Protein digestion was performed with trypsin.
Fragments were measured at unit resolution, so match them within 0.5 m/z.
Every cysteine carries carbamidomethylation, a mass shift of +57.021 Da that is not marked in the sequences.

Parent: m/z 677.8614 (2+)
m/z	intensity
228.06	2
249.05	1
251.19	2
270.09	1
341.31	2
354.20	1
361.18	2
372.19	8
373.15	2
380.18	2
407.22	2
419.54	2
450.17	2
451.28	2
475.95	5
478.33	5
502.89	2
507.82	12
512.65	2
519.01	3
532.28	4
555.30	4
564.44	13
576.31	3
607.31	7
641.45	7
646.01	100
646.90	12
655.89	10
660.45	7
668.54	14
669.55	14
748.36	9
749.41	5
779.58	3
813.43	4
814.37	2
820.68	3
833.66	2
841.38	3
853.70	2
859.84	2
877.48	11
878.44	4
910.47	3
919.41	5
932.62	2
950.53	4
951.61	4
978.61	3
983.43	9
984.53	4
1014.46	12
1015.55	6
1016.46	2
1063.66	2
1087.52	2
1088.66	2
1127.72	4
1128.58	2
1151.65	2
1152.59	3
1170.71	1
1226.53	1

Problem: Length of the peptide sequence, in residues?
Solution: 13 residues in total.

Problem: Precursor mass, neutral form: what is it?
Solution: The value is 1353.708 Da, the product of (m/z − 1.00728) and 2.

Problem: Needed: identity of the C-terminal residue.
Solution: Lysine, i.e. K.

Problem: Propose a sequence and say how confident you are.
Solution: VKIHEATGM(ox)PAGK
Confidence in the match: 0.99

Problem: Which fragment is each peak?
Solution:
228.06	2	b(2)
249.05	1	?
251.19	2	?
270.09	1	?
341.31	2	b(3)
354.20	1	?
361.18	2	?
372.19	8	y(4)
373.15	2	y(4) isotope
380.18	2	?
407.22	2	?
419.54	2	?
450.17	2	?
451.28	2	?
475.95	5	?
478.33	5	b(4)
502.89	2	?
507.82	12	y(10)^2
512.65	2	?
519.01	3	?
532.28	4	?
555.30	4	y(11)-H2O^2
564.44	13	y(11)^2
576.31	3	y(6)
607.31	7	b(5)
641.45	7	?
646.01	100	?
646.90	12	?
655.89	10	?
660.45	7	b(6)-H2O
668.54	14	?
669.55	14	?
748.36	9	y(8)
749.41	5	y(8) isotope
779.58	3	b(7)
813.43	4	?
814.37	2	?
820.68	3	?
833.66	2	?
841.38	3	?
853.70	2	?
859.84	2	?
877.48	11	y(9)
878.44	4	y(9) isotope
910.47	3	?
919.41	5	?
932.62	2	?
950.53	4	?
951.61	4	?
978.61	3	?
983.43	9	b(9)
984.53	4	b(9) isotope
1014.46	12	y(10)
1015.55	6	y(10) isotope
1016.46	2	?
1063.66	2	?
1087.52	2	?
1088.66	2	?
1127.72	4	?
1128.58	2	?
1151.65	2	?
1152.59	3	?
1170.71	1	?
1226.53	1	?

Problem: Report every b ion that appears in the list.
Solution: b2, b3, b4, b5, b7 and b9.